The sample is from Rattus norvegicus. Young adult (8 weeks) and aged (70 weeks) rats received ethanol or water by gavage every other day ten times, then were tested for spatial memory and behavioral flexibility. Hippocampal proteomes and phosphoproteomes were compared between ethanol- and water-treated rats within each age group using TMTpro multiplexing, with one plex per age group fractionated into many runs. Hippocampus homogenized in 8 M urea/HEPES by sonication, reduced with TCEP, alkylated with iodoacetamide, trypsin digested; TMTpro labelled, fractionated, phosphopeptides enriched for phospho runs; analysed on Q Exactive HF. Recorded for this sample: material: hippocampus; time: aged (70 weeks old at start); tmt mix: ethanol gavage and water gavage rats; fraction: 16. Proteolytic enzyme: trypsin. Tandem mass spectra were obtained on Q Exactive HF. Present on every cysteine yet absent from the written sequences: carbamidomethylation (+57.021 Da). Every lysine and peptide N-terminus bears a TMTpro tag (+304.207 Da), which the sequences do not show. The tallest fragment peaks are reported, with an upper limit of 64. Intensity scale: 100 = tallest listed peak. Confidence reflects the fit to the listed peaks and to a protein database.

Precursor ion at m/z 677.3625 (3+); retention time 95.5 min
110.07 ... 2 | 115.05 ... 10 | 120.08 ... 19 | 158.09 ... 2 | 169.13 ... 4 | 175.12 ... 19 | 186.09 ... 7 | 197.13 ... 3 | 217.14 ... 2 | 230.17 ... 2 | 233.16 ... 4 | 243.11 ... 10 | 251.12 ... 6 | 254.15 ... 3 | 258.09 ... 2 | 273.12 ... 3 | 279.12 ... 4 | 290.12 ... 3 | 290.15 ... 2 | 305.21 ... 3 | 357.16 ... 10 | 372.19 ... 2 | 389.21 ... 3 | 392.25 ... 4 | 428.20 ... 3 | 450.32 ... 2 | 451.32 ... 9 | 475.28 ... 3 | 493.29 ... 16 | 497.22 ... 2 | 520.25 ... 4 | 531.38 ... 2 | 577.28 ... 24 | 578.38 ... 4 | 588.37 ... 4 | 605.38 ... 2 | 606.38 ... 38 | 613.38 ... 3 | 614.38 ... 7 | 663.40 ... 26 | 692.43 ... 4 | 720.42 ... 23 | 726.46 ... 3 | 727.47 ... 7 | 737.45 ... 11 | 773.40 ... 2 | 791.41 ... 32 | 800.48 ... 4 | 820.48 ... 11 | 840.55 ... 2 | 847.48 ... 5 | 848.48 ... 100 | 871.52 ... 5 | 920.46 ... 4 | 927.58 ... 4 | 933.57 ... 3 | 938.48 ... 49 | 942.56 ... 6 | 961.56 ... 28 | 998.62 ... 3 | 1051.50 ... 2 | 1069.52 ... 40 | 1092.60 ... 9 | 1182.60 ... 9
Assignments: 115.05 is internal GG; 120.08 is imm F; 158.09 is y1-NH3; 175.12 is y1; 186.09 is internal GQ; 243.11 is internal GGQ; 251.12 is internal MF-CO; 273.12 is y2-NH3; 279.12 is internal MF; 290.12 is internal TGM; 290.15 is y2; 305.21 is tag ion; 372.19 is y3-NH3; 389.21 is y3; 392.25 is b1; 475.28 is b2-H2O; 493.29 is b2; 520.25 is y4; 577.28 is y5; 578.38 is a3; 588.37 is b3-H2O; 606.38 is b3; 663.40 is b4; 692.43 is a5; 720.42 is b5; 773.40 is y7-H2O; 791.41 is y7; 820.48 is a6; 848.48 is b6; 920.46 is y8-H2O; 933.57 is a7; 938.48 is y8; 961.56 is b7; 1051.50 is y9-H2O; 1069.52 is y9; 1092.60 is b8; 1182.60 is y10
ID: STIGGQIMFLTGMVDR
Probability correct: 99%
Modifications: only the fixed ones
Chemical formula: C82[13C]7H149N21[15N]2O26S2
Monoisotopic mass: 2029.0661 Da
Explained intensity: 83%
Stretches of unproven order: L10-T11